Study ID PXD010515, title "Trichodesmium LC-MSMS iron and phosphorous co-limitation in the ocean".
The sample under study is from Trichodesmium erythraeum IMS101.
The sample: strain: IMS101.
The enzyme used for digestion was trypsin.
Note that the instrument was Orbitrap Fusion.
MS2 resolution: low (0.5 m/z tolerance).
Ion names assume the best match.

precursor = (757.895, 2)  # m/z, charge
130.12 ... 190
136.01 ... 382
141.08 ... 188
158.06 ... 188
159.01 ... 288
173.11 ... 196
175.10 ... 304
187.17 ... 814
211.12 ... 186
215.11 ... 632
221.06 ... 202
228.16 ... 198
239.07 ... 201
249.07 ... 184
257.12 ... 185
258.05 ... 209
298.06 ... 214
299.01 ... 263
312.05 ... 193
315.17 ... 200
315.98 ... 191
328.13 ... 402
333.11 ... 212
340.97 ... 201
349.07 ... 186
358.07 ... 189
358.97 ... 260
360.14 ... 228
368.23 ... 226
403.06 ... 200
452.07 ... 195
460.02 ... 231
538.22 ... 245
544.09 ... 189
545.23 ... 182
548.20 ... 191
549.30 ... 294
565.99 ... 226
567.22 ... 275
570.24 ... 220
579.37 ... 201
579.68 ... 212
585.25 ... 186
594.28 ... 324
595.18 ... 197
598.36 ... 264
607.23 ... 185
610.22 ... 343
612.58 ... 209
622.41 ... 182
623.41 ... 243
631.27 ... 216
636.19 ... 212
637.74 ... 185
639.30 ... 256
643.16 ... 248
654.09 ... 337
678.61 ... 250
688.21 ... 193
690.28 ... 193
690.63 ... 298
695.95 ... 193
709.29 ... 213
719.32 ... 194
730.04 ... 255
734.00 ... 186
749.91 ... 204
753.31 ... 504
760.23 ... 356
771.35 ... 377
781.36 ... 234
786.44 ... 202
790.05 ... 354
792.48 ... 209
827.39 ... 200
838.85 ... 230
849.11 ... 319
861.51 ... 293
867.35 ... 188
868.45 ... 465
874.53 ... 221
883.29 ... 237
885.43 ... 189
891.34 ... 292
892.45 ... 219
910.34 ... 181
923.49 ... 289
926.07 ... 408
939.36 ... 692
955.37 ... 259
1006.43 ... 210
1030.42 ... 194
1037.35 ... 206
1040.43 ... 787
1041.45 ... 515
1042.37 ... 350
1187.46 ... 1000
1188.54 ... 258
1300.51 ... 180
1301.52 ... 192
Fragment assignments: 175.10 -> y1; 538.22 -> y4; 639.30 -> y5; 753.31 -> y6; 868.45 -> y7; 939.36 -> y8; 1040.43 -> y9; 1187.46 -> y10; 594.28 -> y10++; 1300.51 -> y11; 215.11 -> b2; 328.13 -> b3; 158.06 -> y1-NH3; 187.17 -> a2; 548.20 -> a5; 136.01 -> Imm-Y; 1041.45 -> y9 13C; 1188.54 -> y10 13C
Sequence: TLIFTADNTTVYR
Est. probability: 99%
Theoretical neutral mass: 1513.7777 Da | Intensity explained: 30% | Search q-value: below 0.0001 | Protein match: DNA 3'-5' helicase (Tery_4412, Q10WH4) | Protein positions: 339-351 | Protein's organism: Trichodesmium erythraeum